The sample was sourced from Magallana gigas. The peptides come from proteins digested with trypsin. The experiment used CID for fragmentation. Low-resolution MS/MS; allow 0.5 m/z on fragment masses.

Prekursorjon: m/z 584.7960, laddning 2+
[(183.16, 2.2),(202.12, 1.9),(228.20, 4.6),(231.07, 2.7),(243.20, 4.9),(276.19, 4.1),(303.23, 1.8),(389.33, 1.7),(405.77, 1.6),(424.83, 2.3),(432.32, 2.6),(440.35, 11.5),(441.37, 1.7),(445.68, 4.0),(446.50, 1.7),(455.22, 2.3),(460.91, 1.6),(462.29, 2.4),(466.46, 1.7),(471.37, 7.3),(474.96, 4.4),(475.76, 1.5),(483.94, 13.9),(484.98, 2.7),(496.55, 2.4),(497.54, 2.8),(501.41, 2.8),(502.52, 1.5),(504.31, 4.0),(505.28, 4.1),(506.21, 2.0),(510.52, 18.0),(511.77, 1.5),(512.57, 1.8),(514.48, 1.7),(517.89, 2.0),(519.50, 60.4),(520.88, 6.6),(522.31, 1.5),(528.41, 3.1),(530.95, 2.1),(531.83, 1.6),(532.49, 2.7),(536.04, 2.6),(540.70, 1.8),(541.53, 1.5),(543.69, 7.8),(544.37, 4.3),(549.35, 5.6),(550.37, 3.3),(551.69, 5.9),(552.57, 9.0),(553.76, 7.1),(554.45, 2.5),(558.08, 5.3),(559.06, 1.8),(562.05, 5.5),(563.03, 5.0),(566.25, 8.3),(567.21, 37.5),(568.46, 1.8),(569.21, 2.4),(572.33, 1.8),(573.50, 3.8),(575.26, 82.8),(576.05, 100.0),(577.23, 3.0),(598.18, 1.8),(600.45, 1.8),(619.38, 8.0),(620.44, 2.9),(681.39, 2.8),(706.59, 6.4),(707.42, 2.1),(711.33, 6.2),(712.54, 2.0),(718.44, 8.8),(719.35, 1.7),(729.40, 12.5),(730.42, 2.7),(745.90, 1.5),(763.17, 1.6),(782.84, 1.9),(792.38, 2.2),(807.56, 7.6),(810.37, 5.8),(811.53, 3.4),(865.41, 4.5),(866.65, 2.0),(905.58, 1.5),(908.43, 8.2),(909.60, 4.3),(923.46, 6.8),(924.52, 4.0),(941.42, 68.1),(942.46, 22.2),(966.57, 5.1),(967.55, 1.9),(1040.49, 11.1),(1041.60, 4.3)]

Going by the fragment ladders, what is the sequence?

A neutral mass of 1167.577 Da follows from the precursor at m/z 584.7960 with charge 2+.

Reading from the C-terminal end, the y series starts at water plus a proton (19.018):
y(n) 729.40: +710.38 = a gap of unknown composition
y(n) 941.42: +212.02 = a gap (could be D + P, or L/I + V, in either order)
y(n) 1040.49: +99.07 = V
Mass difference, last y ion to MH+: 128.09 = K/Q

The b series is read from the N-terminus and starts from a proton (1.007):
b2 228.20: +227.19 = a gap (could be A + R, or K/Q + V, or L/I + N, in either order)
b4 440.35: +212.15 = a gap (could be D + P, or L/I + V, in either order)
b5 569.21: +128.86 = E
b6 706.59: +137.38 = H
b7 807.56: +100.97 = T
b8 908.43: +100.87 = T
From the final b ion to the full peptide (MH+, water subtracted): 242.14 = a gap (could be E + L/I, or K/Q + N, in either order)

From these steps alone: (K/Q)V(212.15 Da)EHTT(242.14 Da).

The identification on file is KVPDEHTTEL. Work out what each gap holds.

212.15: PD, 212.080 by calculation
242.14: EL, 242.127 by calculation
The whole peptide comes to 1167.577 Da, against 1167.577 measured.

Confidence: confident, 99%
Interpreted peaks: 729.40 (y6), 941.42 (y8), 1040.49 (y9), 228.20 (b2), 440.35 (b4), 569.21 (b5), 706.59 (b6), 807.56 (b7), 908.43 (b8), 519.50 (b9++), 243.20 (y2-H2O), 711.33 (y6-H2O), 923.46 (y8-H2O), 510.52 (b9-H2O++), 576.05 (p-H2O++), 441.37 (b4 isotope), 707.42 (b6 isotope), 730.42 (y6 isotope), 909.60 (b8 isotope), 924.52 (y8-H2O isotope), 942.46 (y8 isotope), 1041.60 (y9 isotope)